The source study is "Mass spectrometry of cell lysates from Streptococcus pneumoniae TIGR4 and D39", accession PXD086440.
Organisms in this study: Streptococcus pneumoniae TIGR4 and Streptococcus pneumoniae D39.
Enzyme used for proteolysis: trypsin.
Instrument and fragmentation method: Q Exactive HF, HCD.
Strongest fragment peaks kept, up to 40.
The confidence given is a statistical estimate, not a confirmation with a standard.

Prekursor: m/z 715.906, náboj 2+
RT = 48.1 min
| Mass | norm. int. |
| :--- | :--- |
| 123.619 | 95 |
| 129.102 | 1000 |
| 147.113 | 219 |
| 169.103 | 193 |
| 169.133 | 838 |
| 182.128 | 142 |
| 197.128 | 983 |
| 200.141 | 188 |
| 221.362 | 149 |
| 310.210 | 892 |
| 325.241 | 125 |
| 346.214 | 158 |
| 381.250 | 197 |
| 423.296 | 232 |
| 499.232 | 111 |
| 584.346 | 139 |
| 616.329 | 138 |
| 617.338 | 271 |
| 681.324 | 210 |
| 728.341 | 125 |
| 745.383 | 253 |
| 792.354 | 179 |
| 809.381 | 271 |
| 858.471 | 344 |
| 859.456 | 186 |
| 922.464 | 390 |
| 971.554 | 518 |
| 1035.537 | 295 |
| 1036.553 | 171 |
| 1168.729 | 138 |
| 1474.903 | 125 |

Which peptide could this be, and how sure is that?
KAPVLIQTSM(ox)GAAK, probability 0.99

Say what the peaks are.
- y_1-18, 129.102
- internal PVL, 310.210
- y_10-64, 971.554
- y_9, 922.464
- y_9-64, 858.471
- y_10, 1035.537
- y_8, 809.381
- y_8-64, 745.383
- internal PVLI, 423.296
- y_1, 147.113
- y_7, 681.324
- internal APVL, 381.250
- b_2, 200.141
- y_8-17, 792.354
- y_4, 346.214
- b_2-18, 182.128
- y_12^2, 616.329